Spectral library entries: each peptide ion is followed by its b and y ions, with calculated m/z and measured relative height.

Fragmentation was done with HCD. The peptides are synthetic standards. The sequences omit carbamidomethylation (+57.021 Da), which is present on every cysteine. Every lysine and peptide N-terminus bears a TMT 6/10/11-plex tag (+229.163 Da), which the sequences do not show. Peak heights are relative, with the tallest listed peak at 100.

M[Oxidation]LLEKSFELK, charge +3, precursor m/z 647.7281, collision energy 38
376.276 46 y_1+
377.206 17 b_1+
489.360 41 y_2+
490.290 7 b_2+
545.341 6 b_5++
588.857 5 b_6++
603.374 100 b_3+
605.384 47 y_6++
618.402 21 y_3+
662.391 5 b_7++
669.905 20 y_7++
726.447 18 y_8++
732.416 4 b_4+
765.471 14 y_4+
782.989 26 y_9++
852.503 26 y_5+

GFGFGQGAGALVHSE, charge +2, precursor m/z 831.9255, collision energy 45
148.060 10 y_1+
235.092 9 y_2+
287.192 39 b_1+
372.151 23 y_3+
434.260 37 b_2+
491.282 81 b_3+
638.350 100 b_4+
695.371 64 b_5+
880.451 59 b_7+
951.489 37 b_8+
1008.510 80 b_9+
1079.547 33 b_10+
1192.631 4 b_11+

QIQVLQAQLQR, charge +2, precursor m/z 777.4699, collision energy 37
175.119 46 y_1+
303.178 8 y_2+
358.229 100 b_1+
416.262 10 y_3+
471.313 39 b_2+
544.320 8 y_4+
599.371 59 b_3+
615.357 15 y_5+
698.440 65 b_4+
743.416 18 y_6+
811.524 43 b_5+
856.500 30 y_7+
939.582 23 b_6+
955.568 24 y_8+
1010.620 18 b_7+
1083.627 53 y_9+
1138.678 13 b_8+
1196.711 59 y_10+
1251.762 4 b_9+